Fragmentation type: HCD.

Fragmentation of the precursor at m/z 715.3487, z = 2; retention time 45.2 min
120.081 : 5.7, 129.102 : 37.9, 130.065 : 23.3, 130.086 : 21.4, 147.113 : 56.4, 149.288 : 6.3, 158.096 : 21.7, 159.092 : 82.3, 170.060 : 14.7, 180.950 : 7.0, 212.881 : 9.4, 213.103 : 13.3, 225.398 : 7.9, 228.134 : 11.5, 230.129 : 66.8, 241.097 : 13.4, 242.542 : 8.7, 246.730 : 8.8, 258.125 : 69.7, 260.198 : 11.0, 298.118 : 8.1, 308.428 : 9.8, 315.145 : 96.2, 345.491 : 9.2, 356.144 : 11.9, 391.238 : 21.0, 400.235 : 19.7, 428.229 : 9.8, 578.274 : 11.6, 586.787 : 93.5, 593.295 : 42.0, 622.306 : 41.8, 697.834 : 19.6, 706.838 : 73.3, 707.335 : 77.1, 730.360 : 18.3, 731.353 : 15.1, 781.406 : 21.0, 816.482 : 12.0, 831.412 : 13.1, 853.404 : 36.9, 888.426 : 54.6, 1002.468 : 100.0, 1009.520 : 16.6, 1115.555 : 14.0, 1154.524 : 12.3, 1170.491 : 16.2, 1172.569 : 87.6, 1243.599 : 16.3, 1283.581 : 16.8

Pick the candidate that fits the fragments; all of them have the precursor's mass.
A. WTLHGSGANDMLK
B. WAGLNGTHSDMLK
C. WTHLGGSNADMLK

B. Matched b and y ions by option: 7 for A, 18 for B and 8 for C.

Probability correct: 0.99
What each peak is: y1-H2O = 129.102, y1-NH3 = 130.086, y1 = 147.113, Imm-W = 159.092, internal LN = 228.134, a2 = 230.129, b2 = 258.125, y2 = 260.198, b3 = 315.145, y3 = 391.238, a4 = 400.235, b4 = 428.229, y11-NH3++ = 578.274, y11++ = 586.787, y5 = 593.295, y12++ = 622.306, precursor-NH3++ = 706.838, precursor-NH3++ isotope = 707.335, y6 = 730.360, y7 = 831.412, y8 = 888.426, y9 = 1002.468, y10 = 1115.555, b11 = 1170.491, y11 = 1172.569, y12 = 1243.599, b12 = 1283.581